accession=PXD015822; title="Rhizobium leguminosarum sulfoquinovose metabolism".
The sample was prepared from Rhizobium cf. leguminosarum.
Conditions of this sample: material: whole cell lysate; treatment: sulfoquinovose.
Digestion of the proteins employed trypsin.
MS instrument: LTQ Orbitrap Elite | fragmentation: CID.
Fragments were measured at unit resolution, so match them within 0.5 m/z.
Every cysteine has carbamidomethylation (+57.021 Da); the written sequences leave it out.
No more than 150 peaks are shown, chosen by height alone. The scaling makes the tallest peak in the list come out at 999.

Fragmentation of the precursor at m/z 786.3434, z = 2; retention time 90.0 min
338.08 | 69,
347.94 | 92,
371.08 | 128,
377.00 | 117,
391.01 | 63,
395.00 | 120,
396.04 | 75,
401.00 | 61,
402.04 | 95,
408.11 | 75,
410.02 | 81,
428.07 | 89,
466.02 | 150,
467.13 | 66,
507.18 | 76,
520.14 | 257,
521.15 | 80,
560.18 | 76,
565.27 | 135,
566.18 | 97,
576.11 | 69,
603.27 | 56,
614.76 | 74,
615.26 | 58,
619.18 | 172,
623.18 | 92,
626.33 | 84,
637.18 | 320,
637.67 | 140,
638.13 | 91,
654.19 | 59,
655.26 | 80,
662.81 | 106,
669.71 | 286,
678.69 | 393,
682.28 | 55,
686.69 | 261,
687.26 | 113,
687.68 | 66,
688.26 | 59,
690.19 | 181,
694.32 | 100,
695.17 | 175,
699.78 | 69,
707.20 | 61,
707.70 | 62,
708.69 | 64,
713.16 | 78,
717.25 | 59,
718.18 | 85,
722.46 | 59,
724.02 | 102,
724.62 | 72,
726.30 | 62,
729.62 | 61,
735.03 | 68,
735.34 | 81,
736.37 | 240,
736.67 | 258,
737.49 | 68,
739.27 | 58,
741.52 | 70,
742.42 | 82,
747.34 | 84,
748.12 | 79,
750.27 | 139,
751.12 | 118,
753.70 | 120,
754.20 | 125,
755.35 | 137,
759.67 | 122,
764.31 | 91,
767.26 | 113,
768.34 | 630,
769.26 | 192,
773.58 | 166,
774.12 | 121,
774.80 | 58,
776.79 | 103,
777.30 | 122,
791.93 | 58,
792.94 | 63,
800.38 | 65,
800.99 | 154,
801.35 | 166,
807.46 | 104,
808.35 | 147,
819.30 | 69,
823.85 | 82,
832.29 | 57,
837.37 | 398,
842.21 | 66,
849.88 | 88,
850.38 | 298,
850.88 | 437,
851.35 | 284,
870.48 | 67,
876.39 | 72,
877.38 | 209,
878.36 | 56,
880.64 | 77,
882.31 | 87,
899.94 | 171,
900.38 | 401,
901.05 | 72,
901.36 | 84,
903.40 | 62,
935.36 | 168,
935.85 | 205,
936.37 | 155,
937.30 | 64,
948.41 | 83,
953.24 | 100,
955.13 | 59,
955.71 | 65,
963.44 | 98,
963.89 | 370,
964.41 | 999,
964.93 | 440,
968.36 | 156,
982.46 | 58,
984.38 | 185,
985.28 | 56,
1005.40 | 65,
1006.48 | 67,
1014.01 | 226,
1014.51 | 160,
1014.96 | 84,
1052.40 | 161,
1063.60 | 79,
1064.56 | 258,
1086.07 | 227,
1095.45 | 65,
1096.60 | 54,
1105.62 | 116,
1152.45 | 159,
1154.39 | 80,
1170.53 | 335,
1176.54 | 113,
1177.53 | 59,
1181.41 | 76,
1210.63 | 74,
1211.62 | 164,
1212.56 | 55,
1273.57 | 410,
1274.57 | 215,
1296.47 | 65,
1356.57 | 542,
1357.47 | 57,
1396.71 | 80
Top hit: SQWWM[Oxidation]FAVEDEK
Reliability: 99%
Alternative assignments: n/a
Calculated monoisotopic mass: 1570.6762 Da | Error: -2.5 ppm | Explained intensity: 19% | Cleavages seen: 9 of 11 | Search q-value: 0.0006 | Order not shown by the fragments: S1-Q2, E11-K12
Explained peaks: {"402.04": "b3", "520.14": "y4", "521.15": "y4 isotope", "560.18": "a4", "619.18": "y5", "678.69": "y10^2", "690.19": "y6", "707.20": "a5", "717.25": "b5-H2O", "718.18": "b5-NH3", "735.34": "b5", "777.30": "precursor-H2O^2", "819.30": "y7-H2O", "837.37": "y7", "882.31": "b6", "935.36": "b7-H2O", "953.24": "b7", "984.38": "y8", "985.28": "y8 isotope", "1052.40": "b8", "1170.53": "y9", "1181.41": "b9", "1296.47": "b10", "1356.57": "y10", "1357.47": "y10 isotope"}